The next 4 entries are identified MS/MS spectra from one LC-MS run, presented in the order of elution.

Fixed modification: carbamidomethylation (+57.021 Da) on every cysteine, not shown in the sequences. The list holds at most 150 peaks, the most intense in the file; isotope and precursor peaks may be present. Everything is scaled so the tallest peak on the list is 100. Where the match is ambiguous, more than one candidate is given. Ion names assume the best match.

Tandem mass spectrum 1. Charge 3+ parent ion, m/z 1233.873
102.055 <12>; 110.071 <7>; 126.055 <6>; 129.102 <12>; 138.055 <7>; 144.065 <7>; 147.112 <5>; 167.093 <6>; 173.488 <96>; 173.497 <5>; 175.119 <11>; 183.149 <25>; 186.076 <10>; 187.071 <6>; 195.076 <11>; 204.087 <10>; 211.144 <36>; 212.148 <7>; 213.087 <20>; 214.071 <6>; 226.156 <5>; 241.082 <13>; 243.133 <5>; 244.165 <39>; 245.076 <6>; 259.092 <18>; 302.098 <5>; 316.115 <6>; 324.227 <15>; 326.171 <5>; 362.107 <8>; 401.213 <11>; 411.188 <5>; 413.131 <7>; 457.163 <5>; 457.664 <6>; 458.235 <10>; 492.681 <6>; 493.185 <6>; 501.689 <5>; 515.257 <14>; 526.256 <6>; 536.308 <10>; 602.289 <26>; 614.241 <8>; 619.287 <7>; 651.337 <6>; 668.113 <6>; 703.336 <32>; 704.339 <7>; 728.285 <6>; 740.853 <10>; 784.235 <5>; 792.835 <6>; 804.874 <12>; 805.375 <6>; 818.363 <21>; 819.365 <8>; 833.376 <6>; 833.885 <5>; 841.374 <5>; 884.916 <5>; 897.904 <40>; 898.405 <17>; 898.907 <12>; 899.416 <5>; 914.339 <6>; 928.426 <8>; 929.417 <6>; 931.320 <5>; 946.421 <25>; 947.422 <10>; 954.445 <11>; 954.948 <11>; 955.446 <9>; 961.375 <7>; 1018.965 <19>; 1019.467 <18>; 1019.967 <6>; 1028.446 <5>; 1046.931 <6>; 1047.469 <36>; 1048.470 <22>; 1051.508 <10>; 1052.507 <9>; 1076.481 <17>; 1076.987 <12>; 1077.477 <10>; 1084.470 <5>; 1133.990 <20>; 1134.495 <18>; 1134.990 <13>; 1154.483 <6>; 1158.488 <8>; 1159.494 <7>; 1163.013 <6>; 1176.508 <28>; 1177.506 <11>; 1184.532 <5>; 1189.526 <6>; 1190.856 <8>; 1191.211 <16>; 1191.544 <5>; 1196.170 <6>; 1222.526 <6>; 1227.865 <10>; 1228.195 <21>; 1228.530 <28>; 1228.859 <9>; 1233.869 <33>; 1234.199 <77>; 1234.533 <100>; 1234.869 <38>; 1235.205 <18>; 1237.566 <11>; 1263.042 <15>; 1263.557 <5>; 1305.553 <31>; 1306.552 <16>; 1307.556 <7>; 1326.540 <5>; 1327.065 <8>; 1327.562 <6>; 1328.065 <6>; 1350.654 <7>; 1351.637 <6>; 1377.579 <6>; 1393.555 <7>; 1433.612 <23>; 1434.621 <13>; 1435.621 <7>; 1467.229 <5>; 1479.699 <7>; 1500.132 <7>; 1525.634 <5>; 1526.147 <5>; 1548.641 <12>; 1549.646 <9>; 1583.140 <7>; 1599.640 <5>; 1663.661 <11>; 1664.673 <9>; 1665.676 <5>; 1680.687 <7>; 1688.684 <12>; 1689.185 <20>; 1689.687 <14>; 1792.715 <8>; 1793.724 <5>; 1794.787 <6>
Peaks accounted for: 102.055 -> Imm-E, 175.119 -> y1, 183.149 -> a2, 187.071 -> int. GE, 211.144 -> b2, 212.148 -> b2 13C, 213.087 -> int. PD, 241.082 -> int. EE-H2O, 243.133 -> int. EL, 245.076 -> int. ED, 259.092 -> int. EE, 302.098 -> int. EDG, 316.115 -> int. EEG, 324.227 -> b3, 326.171 -> int. LPD, 401.213 -> y3, 458.235 -> y4, 515.257 -> y5, 526.256 -> b9²⁺, 536.308 -> b5, 602.289 -> y6, 619.287 -> b11²⁺, 651.337 -> b6, 703.336 -> y7, 704.339 -> y7 13C, 728.285 -> int. PDDRED, 804.874 -> b14²⁺, 805.375 -> b14²⁺ 13C, 818.363 -> y8, 819.365 -> y8 13C, 833.376 -> b15²⁺, 833.885 -> b15²⁺ 13C, 897.904 -> b16²⁺, 898.405 -> b16²⁺ 13C, 898.907 -> b16²⁺ 13C2, 899.416 -> b16²⁺ 13C3, 946.421 -> y9, 947.422 -> y9 13C, 954.445 -> b17²⁺, 954.948 -> b17²⁺ 13C, 955.446 -> b17²⁺ 13C2, 1018.965 -> b18²⁺, 1019.467 -> b18²⁺ 13C, 1019.967 -> b18²⁺ 13C2, 1047.469 -> y10, 1048.470 -> y10 13C, 1051.508 -> b9, 1052.507 -> b9 13C, 1076.481 -> b19²⁺, 1076.987 -> b19²⁺ 13C, 1133.990 -> b20²⁺, 1134.495 -> b20²⁺ 13C, 1134.990 -> b20²⁺ 13C2, 1176.508 -> y11, 1177.506 -> y11 13C, 1196.170 -> y33³⁺, 1227.865 -> p-H2O³⁺, 1228.195 -> p-H2O³⁺ 13C, 1228.530 -> p-H2O³⁺ 13C2, 1228.859 -> p-H2O³⁺ 13C3, 1233.869 -> p³⁺, 1234.199 -> p³⁺ 13C, 1234.533 -> p³⁺ 13C2, 1234.869 -> p³⁺ 13C3, 1237.566 -> b11, 1305.553 -> y12, 1306.552 -> y12 13C, 1307.556 -> y12 13C2, 1327.065 -> b24²⁺, 1327.562 -> b24²⁺ 13C, 1328.065 -> b24²⁺ 13C2, 1350.654 -> b12, 1377.579 -> b25²⁺, 1433.612 -> y14, 1434.621 -> y14 13C, 1435.621 -> y14 13C2, 1479.699 -> b13, 1548.641 -> y15, 1549.646 -> y15 13C, 1663.661 -> y16, 1664.673 -> y16 13C, 1665.676 -> y16 13C2, 1688.684 -> y31²⁺, 1689.185 -> y31²⁺ 13C, 1689.687 -> y31²⁺ 13C2, 1792.715 -> y17, 1793.724 -> y17 13C, 1794.787 -> b16
Sequence: LPLPDDREDGELEEGELEDDGAEETQDTSGGPER [near certain]
Molecular formula: C149H231N41O69
Source protein: Zinc finger CCCH domain-containing protein 4 (ZC3H4, Q9UPT8)
Neutral mass: 3698.597 Da

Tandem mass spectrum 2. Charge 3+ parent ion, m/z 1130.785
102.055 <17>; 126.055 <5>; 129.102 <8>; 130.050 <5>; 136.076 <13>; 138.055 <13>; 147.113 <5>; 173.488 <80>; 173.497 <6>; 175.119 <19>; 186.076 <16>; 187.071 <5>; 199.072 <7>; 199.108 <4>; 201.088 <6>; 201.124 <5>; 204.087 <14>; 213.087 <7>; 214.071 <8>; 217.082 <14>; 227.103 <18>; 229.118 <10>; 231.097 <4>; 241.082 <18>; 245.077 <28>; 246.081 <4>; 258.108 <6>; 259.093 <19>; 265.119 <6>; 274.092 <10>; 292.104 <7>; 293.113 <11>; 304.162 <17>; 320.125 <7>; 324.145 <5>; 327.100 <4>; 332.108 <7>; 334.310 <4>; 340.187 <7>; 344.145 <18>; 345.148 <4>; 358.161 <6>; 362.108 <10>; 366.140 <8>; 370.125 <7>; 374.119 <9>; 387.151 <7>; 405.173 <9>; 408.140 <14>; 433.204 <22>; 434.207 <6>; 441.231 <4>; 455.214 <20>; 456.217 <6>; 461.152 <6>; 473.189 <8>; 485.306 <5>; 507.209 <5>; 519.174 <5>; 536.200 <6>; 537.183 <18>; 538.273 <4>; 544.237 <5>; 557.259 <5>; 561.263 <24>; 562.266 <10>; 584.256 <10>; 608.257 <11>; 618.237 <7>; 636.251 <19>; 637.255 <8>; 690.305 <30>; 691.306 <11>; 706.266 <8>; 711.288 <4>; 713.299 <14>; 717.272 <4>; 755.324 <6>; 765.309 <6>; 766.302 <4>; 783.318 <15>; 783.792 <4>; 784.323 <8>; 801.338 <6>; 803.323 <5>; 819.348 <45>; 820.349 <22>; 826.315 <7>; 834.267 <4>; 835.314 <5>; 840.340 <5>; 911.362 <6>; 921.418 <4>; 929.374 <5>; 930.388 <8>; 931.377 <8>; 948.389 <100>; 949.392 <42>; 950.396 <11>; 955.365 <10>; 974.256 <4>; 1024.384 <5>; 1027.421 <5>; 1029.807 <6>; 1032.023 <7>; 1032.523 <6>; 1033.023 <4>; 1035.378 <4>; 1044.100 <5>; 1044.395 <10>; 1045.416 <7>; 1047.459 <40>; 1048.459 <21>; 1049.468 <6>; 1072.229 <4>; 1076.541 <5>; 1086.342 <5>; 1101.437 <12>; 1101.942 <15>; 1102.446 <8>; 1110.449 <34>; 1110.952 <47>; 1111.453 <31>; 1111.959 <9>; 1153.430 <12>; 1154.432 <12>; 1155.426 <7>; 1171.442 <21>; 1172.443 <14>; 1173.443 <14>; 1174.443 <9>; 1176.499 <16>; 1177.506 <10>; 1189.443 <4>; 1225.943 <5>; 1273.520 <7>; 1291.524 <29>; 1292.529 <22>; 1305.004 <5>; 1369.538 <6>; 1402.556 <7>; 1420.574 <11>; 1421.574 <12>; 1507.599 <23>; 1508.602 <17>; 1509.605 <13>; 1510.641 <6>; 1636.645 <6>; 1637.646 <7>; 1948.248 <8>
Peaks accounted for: 102.055 -> Imm-E, 136.076 -> Imm-Y, 175.119 -> y1, 199.072 -> int. SE-H2O, 199.108 -> int. EP-CO, 201.124 -> int. EV-CO, 217.082 -> int. SE, 227.103 -> int. EP, 229.118 -> int. EV, 231.097 -> int. EE-CO, 241.082 -> int. EE-H2O, 245.077 -> int. ED, 246.081 -> int. ED 13C, 258.108 -> int. EQ, 259.093 -> int. EE, 265.119 -> a2, 293.113 -> b2, 304.162 -> y2, 320.125 -> int. FGD, 332.108 -> int. DSE, 340.187 -> int. PEL, 344.145 -> int. DEV, 345.148 -> int. DEV 13C, 358.161 -> int. ELD, 374.119 -> int. EDE, 387.151 -> int. EEQ, 408.140 -> b3, 433.204 -> y3, 434.207 -> y3 13C, 455.214 -> int. PELD, 456.217 -> int. PELD 13C, 461.152 -> int. DEES, 473.189 -> int. EDEV, 519.174 -> b4-H2O, 537.183 -> b4, 544.237 -> y4-NH3, 561.263 -> y4, 562.266 -> y4 13C, 584.256 -> int. PELDE, 608.257 -> a5, 618.237 -> b5-H2O, 636.251 -> b5, 637.255 -> b5 13C, 690.305 -> y5, 691.306 -> y5 13C, 713.299 -> int. PELDEE, 755.324 -> a6, 765.309 -> b6-H2O, 783.318 -> b6, 784.323 -> b6 13C, 801.338 -> y6-H2O, 819.348 -> y6, 820.349 -> y6 13C, 840.340 -> b7, 930.388 -> y7-H2O, 948.389 -> y7, 949.392 -> y7 13C, 950.396 -> y7 13C2, 955.365 -> b8, 1024.384 -> b9-H2O, 1047.459 -> y8, 1048.459 -> y8 13C, 1049.468 -> y8 13C2, 1101.437 -> y18-H2O²⁺, 1101.942 -> y18-H2O²⁺ 13C, 1102.446 -> y18-H2O²⁺ 13C2, 1110.449 -> y18²⁺, 1110.952 -> y18²⁺ 13C, 1111.453 -> y18²⁺ 13C2, 1111.959 -> y18²⁺ 13C3, 1153.430 -> b10-H2O, 1154.432 -> b10-H2O 13C, 1155.426 -> b10-H2O 13C2, 1171.442 -> b10, 1172.443 -> b10 13C, 1173.443 -> b10 13C2, 1174.443 -> b10 13C3, 1176.499 -> y9, 1177.506 -> y9 13C, 1273.520 -> y10-H2O, 1291.524 -> y10, 1292.529 -> y10 13C, 1369.538 -> y23-NH3²⁺, 1402.556 -> y11-H2O, 1420.574 -> y11, 1421.574 -> y11 13C, 1507.599 -> y12, 1508.602 -> y12 13C, 1509.605 -> y12 13C2, 1636.645 -> y13, 1637.646 -> y13 13C
Sequence: YEDEVFGDSEPELDEESEDEVEEEQEER [near certain]
Molecular formula: C139H200N32O67
Source protein: Ras GTPase-activating protein-binding protein 2 (G3BP2, Q9UN86)
Neutral mass: 3389.333 Da

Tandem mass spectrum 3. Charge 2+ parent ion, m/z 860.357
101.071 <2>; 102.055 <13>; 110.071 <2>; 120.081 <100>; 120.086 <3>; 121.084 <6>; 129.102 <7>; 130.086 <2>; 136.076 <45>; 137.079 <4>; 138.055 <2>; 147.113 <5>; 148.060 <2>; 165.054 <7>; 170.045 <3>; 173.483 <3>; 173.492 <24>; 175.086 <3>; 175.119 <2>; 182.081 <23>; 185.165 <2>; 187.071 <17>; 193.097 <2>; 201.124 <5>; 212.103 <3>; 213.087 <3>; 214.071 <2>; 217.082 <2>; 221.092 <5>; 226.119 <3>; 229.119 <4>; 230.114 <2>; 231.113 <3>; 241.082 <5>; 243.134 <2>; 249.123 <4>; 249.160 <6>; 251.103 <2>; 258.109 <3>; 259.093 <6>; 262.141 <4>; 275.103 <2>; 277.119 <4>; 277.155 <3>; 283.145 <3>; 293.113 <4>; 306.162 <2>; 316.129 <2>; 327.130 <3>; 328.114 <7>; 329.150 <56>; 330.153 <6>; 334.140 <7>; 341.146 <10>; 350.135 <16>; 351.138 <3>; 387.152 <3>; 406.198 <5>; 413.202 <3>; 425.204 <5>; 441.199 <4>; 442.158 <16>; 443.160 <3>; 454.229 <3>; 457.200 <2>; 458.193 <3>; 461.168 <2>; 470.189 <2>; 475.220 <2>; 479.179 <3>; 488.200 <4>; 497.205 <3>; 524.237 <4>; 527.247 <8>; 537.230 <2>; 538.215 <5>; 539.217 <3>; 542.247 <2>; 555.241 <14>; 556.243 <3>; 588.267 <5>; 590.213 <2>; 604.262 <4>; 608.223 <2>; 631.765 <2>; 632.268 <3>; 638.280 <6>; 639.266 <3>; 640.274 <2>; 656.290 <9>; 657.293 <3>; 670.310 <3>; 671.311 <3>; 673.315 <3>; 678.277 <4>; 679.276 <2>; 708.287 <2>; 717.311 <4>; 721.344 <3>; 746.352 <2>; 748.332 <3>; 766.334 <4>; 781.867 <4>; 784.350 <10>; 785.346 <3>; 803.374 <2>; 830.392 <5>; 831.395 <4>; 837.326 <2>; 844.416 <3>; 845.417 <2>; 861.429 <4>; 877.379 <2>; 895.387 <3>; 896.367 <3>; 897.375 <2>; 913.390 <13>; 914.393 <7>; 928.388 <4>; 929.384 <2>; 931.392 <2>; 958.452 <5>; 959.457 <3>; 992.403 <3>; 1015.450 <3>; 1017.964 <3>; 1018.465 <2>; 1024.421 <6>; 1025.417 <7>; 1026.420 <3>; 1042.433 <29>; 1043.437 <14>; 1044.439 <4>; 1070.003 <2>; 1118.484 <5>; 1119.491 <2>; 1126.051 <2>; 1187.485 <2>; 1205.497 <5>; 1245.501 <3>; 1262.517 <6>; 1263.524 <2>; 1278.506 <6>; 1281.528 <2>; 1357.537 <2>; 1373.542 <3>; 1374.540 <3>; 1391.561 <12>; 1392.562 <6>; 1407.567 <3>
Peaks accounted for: 102.055 -> a1, 110.071 -> Imm-H, 129.102 -> y1-H2O, 130.086 -> y1-NH3, 147.113 -> y1, 187.071 -> b2, 262.141 -> y2, 387.152 -> b4, 458.193 -> b5, 497.205 -> b6-H2O, 631.765 -> y12²⁺, 632.268 -> y12²⁺ 13C, 1015.450 -> y9-H2O, 1187.485 -> y11-H2O, 1205.497 -> y11, 1245.501 -> y12-NH3, 1262.517 -> y12, 1263.524 -> y12 13C
Sequence: EGEAAGGDHETESTSDK [very likely]
Molecular formula: C66H102N20O34
Source protein: Phosphatidate cytidylyltransferase 1 (CDS1, Q92903)
Neutral mass: 1718.699 Da

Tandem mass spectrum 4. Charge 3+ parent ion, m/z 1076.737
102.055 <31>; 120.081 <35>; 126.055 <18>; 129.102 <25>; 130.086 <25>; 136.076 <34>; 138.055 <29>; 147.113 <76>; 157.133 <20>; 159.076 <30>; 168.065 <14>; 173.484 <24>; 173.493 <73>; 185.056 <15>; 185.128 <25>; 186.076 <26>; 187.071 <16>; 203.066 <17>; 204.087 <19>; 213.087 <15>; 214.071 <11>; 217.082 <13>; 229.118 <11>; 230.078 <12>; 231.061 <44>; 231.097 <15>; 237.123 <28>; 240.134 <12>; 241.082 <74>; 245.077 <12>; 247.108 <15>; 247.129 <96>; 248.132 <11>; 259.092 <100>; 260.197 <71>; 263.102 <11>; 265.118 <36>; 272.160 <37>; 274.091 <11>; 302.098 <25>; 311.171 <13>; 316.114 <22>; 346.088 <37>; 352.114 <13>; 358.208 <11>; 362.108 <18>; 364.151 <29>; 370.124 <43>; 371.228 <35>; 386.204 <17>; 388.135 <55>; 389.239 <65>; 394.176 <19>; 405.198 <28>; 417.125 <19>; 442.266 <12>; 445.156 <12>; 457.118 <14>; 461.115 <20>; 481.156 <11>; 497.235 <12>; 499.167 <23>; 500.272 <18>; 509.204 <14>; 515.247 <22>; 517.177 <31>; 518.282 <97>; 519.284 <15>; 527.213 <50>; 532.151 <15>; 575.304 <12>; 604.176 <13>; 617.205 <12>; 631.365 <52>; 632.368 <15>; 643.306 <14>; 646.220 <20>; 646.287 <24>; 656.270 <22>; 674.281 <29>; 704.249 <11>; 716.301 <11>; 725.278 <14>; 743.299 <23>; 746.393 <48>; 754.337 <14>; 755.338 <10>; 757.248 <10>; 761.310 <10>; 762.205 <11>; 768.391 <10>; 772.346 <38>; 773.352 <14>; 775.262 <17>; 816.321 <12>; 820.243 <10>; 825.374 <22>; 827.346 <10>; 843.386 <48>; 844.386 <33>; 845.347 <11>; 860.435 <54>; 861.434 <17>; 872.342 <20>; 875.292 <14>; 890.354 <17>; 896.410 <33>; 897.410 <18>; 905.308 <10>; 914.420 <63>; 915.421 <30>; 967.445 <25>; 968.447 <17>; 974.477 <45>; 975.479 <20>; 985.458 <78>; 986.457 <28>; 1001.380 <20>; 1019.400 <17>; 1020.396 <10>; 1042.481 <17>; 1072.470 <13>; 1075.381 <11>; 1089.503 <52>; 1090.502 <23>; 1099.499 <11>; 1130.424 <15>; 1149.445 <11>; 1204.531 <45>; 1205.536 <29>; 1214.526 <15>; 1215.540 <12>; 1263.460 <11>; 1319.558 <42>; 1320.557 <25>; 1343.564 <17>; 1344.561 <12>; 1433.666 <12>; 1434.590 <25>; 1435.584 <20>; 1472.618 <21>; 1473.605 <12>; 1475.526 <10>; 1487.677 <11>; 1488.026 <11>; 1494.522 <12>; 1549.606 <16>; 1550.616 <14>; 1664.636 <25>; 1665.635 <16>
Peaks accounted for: 102.055 -> Imm-E, 120.081 -> Imm-F, 129.102 -> y1-H2O, 130.086 -> y1-NH3, 136.076 -> Imm-Y, 147.113 -> y1, 237.123 -> a2, 247.108 -> b2-H2O, 260.197 -> y2, 265.118 -> b2, 302.098 -> int. DDA, 346.088 -> int. DDD, 364.151 -> int. TFD, 370.124 -> int. EEE-H2O, 371.228 -> y3-H2O, 388.135 -> int. EEE, 389.239 -> y3, 394.176 -> b3-H2O, 417.125 -> int. DDDA, 461.115 -> int. DDDD, 500.272 -> y4-H2O, 509.204 -> b4-H2O, 518.282 -> y4, 519.284 -> y4 13C, 527.213 -> b4, 631.365 -> y5, 632.368 -> y5 13C, 646.287 -> a5, 656.270 -> b5-H2O, 674.281 -> b5, 743.299 -> b6-H2O, 746.393 -> y6, 761.310 -> b6, 860.435 -> y7, 861.434 -> y7 13C, 872.342 -> b7-H2O, 890.354 -> b7, 974.477 -> y8, 975.479 -> y8 13C, 1001.380 -> b8-H2O, 1019.400 -> b8, 1020.396 -> b8 13C, 1072.470 -> y9-NH3, 1089.503 -> y9, 1090.502 -> y9 13C, 1130.424 -> b9-H2O, 1204.531 -> y10, 1205.536 -> y10 13C, 1263.460 -> b10, 1319.558 -> y11, 1320.557 -> y11 13C, 1434.590 -> y12, 1435.584 -> y12 13C, 1549.606 -> y13, 1550.616 -> y13 13C, 1664.636 -> y14, 1665.635 -> y14 13C
Sequence: YTFDFSEEEDDDADDDDDDNNDLEELK [near certain]
Molecular formula: C132H182N30O65
Source protein: DNA topoisomerase 2-beta (TOP2B, Q02880)
Neutral mass: 3227.189 Da

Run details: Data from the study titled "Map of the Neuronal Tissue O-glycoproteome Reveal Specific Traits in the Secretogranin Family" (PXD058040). Sampled organism(s): Homo sapiens. The study maps GalNAc-type O-glycosylation and glycosaminoglycan (GAG) attachment sites on neuronal proteins. These runs analyse GAG-glycopeptides from the secretome of wild-type SH-SY5Y neuroblastoma cells, used to identify GAG attachment sites, for example on Chromogranin A. Experimental condition: strain: SH-SY5Y; material: conditioned culture medium (secretome); genotype: wild type; medium: serum-free RPMI. The peptides come from proteins digested with trypsin. Recorded with HCD fragmentation (instrument: Orbitrap Fusion).